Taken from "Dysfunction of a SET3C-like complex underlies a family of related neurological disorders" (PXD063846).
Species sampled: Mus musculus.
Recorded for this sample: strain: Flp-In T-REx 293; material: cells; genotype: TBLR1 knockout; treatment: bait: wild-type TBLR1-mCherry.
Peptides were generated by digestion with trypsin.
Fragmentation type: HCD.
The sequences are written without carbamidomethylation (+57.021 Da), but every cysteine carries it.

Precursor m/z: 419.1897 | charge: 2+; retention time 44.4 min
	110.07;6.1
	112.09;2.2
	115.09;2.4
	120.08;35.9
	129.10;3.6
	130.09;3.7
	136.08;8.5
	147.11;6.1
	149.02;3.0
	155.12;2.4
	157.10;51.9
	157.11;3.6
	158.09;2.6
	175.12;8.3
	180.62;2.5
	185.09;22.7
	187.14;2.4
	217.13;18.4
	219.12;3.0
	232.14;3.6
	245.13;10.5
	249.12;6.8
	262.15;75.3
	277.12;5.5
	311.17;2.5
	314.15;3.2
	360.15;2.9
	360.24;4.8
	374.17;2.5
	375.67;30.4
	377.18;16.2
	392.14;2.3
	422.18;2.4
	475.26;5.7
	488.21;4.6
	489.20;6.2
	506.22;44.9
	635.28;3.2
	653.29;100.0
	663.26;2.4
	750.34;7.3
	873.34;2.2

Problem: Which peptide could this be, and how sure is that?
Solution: SPFEDSR
Assignment confidence: 99%

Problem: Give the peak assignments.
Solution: y1 at 175.12, y2 at 262.15, y3 at 377.18, y4 at 506.22, y5 at 653.29, y6 at 750.34, y6^2 at 375.67, b2 at 185.09, b6 at 663.26, y1-17 at 158.09, y2-17 at 245.13, y3-17 at 360.15, y4-18 at 488.21, y5-18 at 635.28, b3-18 at 314.15, a2 at 157.10, internal FE-28 at 249.12, internal FE at 277.12, internal FED at 392.14, internal PFED at 489.20, Imm-R-17 at 112.09, Imm-F at 120.08

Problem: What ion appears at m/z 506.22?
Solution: That's y4 at m/z 506.22, in other words the last 4 residues (EDSR), charge 1+.

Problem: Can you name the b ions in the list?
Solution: b2 and b6.